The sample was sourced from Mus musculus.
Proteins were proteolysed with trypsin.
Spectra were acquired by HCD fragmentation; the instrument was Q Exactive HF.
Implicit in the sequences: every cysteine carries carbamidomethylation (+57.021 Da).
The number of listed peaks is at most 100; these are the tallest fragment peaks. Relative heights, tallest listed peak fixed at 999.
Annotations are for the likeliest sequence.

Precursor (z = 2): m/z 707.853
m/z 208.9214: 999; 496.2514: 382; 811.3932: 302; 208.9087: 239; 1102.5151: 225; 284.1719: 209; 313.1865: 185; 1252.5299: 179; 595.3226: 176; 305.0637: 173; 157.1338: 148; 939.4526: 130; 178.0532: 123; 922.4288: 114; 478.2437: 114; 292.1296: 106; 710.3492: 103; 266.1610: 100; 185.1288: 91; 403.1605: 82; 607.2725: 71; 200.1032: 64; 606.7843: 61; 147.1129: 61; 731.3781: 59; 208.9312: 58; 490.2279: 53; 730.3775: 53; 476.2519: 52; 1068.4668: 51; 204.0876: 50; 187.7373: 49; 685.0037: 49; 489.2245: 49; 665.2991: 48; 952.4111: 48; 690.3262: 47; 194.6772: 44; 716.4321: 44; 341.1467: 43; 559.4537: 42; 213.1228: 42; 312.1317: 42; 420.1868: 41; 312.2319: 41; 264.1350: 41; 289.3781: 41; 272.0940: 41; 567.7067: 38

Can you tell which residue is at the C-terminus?
K (lysine).

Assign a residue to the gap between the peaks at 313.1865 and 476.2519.
They sit 163.0654 apart, and that matches tyrosine (Y) (residue mass 163.0633).

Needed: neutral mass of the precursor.
M = (m/z − 1.00728) × 2 = 1413.691 Da.

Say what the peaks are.
y1 = 147.1129 | a2 = 157.1338 | b2 = 185.1288 | int. AQ = 200.1032 | int. QY-CO = 264.1350 | y2-H2O = 266.1610 | y2 = 284.1719 | int. QY = 292.1296 | b3 = 313.1865 | int. QYQ = 420.1868 | b4 = 476.2519 | y4-H2O = 478.2437 | y4 = 496.2514 | y5 = 595.3226 | y10-H2O(2+) = 606.7843 | y10-NH3(2+) = 607.2725 | y6 = 710.3492 | y7 = 811.3932 | y8-NH3 = 922.4288 | y8 = 939.4526 | y9 = 1102.5151

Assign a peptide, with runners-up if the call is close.
1. LAQYQTDVPDHK, probability 99%

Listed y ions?
y1, y2, y4, y5, y6, y7, y8 and y9.

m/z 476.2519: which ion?
Peak at m/z 476.2519, assigned b4: the first 4 residues (LAQY), charge 1+.

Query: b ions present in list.
b2, b3 and b4.

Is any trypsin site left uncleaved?
No, none.